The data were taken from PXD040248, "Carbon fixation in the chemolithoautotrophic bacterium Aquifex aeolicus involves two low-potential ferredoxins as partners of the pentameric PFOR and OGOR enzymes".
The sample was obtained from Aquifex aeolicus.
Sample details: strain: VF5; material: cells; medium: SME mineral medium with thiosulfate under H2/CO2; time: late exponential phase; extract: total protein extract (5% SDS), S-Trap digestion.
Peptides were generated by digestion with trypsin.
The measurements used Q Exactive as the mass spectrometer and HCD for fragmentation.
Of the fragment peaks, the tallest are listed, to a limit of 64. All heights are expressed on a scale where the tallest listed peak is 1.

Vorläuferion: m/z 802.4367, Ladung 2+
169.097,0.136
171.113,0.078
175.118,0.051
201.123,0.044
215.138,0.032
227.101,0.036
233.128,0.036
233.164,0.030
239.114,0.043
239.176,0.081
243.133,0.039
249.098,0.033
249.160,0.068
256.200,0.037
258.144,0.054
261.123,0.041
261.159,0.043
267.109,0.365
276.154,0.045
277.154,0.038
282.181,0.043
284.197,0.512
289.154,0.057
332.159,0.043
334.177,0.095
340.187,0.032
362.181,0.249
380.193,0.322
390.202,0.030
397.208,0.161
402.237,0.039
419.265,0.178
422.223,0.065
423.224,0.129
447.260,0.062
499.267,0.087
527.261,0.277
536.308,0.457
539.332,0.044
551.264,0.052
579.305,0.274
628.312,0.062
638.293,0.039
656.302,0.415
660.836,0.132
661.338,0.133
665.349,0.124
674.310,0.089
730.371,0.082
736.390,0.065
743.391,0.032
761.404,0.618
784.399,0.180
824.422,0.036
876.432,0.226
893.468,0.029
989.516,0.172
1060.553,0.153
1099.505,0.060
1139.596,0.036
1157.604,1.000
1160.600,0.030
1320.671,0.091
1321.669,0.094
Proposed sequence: LGIYPAIDPLESTSK
Estimated probability: 90%
Molecular formula: C73H118N16O24 | Theoretical neutral mass: 1602.8505 Da | Precursor mass error: +5.2 ppm | Intensity explained: 56% | Cleavages seen: 9 of 14 | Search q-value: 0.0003 | Precursor neutral mass: 1602.859 Da | Cleavage: one end was not made by the enzyme
Matched peaks:
| m/z | ion |
|---|---|
| 1157.604 | y11 |
| 761.404 | y7 |
| 284.197 | b3 |
| 579.305 | y11^2 |
| 876.432 | y8 |
| 419.265 | a4 |
| 989.516 | y9 |
| 397.208 | internal PAID |
| 1060.553 | y10 |
| 169.097 | internal PA |
| 661.338 | y12^2 iso1 |
| 660.836 | y12^2 |
| 334.177 | internal GIY |
| 1321.669 | y12 iso1 |
| 1320.671 | y12 |
| 171.113 | b2 |
| 249.160 | internal IY-28 |
| 422.223 | y4 |
| 447.260 | b4 |
| 551.264 | y5 |
| 332.159 | internal YPA |
| 282.181 | internal PAI |
| 261.123 | internal YP |
| 243.133 | internal LE |
| 277.154 | internal IY |
| 256.200 | a3 |
| 1139.596 | y11-18 |
| 233.128 | internal YP-28 |
| 215.138 | internal LE-28 |
| 743.391 | y7-18 |
| 340.187 | internal PLE |